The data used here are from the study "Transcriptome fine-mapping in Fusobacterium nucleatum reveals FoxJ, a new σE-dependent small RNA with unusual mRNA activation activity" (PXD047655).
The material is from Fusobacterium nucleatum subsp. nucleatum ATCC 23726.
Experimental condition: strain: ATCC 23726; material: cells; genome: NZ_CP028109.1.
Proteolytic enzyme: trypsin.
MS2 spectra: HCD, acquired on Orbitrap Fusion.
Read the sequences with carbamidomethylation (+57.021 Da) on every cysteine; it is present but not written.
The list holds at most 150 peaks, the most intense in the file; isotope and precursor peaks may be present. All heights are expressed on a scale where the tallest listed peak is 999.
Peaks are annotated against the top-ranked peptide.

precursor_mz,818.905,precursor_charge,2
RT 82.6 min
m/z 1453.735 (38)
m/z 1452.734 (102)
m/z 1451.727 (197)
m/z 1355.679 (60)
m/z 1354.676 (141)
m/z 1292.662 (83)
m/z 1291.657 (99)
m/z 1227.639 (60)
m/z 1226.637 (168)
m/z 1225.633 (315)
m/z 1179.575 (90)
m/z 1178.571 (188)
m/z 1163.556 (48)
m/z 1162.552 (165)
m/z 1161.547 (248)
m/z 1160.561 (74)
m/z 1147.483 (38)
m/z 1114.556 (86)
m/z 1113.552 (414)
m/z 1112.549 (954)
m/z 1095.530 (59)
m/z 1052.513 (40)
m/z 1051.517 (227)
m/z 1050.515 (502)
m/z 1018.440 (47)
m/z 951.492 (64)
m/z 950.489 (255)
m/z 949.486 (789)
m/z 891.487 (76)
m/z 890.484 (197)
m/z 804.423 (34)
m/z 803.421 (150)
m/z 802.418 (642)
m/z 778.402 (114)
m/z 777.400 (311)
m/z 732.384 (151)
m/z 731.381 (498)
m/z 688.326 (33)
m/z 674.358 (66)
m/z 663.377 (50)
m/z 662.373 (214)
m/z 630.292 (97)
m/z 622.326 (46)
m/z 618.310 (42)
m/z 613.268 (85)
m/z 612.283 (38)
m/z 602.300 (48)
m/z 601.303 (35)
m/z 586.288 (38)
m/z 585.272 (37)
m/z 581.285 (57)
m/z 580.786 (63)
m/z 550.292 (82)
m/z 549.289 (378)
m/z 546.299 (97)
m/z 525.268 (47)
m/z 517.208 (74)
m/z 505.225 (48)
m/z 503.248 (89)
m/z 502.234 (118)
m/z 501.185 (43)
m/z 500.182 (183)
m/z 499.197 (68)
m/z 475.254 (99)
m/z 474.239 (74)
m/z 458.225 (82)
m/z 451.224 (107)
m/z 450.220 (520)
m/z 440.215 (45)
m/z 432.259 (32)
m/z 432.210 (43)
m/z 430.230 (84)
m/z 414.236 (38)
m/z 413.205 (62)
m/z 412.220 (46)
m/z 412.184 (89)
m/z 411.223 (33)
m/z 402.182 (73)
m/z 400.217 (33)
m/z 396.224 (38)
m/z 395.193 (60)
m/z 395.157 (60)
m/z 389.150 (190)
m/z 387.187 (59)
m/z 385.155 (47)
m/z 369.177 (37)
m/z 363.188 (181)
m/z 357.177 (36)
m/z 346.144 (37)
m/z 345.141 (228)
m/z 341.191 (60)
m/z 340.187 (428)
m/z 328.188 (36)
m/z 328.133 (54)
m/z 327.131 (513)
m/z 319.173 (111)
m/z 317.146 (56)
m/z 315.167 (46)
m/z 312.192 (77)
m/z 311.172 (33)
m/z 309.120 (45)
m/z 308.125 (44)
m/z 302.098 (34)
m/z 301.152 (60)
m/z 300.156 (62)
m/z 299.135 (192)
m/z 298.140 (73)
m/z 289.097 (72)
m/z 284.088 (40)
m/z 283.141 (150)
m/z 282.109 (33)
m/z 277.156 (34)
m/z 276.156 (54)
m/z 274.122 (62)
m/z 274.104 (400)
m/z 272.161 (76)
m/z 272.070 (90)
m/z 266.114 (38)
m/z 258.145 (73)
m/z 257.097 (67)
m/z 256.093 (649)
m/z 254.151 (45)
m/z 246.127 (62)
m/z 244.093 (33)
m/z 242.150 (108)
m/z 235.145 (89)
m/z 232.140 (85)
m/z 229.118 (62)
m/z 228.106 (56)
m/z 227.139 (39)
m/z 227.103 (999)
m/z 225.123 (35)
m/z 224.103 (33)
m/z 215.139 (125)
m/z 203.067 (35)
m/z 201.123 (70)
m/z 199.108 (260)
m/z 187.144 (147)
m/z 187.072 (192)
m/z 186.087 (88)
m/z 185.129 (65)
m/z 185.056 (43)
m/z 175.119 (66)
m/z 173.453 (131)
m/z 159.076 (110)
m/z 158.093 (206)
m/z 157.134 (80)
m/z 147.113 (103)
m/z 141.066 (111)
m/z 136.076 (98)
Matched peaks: y10 (1112.55), y9 (949.49), y8 (802.42), y7 (731.38), int. PEI (340.19), y10+i (1113.55), y11 (1225.63), y9+i (950.49), a2 (158.09), y13 (1451.73), y11+i (1226.64), y7+i (732.38), y8+i (803.42), b3 (283.14), y12 (1354.68), y3 (319.17), y13+i (1452.73), immonium Y (136.08), y5 (546.30), b4 (412.18), int. PEIY (503.25), b2 (186.09), y10+2i (1114.56), y2 (232.14), int. ISG (258.15), int. APE (298.14), y6 (674.36), y1 (175.12), y9+2i (951.49), int. PEI+i (341.19), y12+i (1355.68), y11+2i (1227.64), b4-17 (395.16), y10-17 (1095.53), b5 (525.27), int. NIS (315.17), b3-17 (266.11), y13+2i (1453.74), y8+2i (804.42), b6 (688.33), int. APEI (411.22), y4 (432.26)
Best match: NAPEIYFAGQNISGR (50%); else NAPEIYFAGQNLSGR (50%)
Looks chimeric with: ADSALQCIDIVSSEK (2+, m/z 818.40): y1 (147.11), b2 (187.07), b3 (274.10), y2 (276.16), b4 (345.14), y3 (363.19), y4 (450.22), b5 (458.23), y5 (549.29), b6 (586.29), y6 (662.37), y7 (777.40), y8 (890.48), y9 (1050.52), y10 (1178.57), y11 (1291.66)